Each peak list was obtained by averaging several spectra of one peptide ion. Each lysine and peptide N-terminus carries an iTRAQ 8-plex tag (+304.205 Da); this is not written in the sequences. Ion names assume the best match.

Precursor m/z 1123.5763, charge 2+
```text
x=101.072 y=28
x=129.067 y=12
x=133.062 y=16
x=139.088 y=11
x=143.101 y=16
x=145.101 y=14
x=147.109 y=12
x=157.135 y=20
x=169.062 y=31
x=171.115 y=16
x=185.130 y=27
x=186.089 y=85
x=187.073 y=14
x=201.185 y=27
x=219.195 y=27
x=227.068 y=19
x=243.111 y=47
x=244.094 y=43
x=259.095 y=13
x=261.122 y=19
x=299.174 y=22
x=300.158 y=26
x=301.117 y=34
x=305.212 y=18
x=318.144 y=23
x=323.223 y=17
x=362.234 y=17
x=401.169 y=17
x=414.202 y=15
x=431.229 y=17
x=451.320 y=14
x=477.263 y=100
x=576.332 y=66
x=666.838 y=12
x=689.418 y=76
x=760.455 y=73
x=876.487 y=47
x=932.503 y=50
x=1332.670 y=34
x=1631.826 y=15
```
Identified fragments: 101.072 imm(Q), 133.062 y1, 157.135 internal LA-CO, 171.115 internal LG, 185.130 internal LA, 186.089 internal GQ, 187.073 internal AD, 243.111 y2-H2O, 244.094 y2-NH3, 261.122 y2, 299.174 internal LGQ, 300.158 internal LAD, 301.117 y3-NH3, 305.212 whole tag, 318.144 y3, 362.234 b1, 401.169 internal PSTD, 414.202 y4-NH3, 431.229 y4, 477.263 b2, 576.332 b3, 689.418 b4, 760.455 b5, 932.503 b7, 1332.670 b11, 1631.826 b14
Rank 1: GDVLADGPSTDLGELALGQN
Posterior probability: 99%
Protein: DNA-directed RNA polymerase subunit beta (rpoB, P0A8V2)

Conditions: Derived from Escherichia coli. Acquired with HCD fragmentation.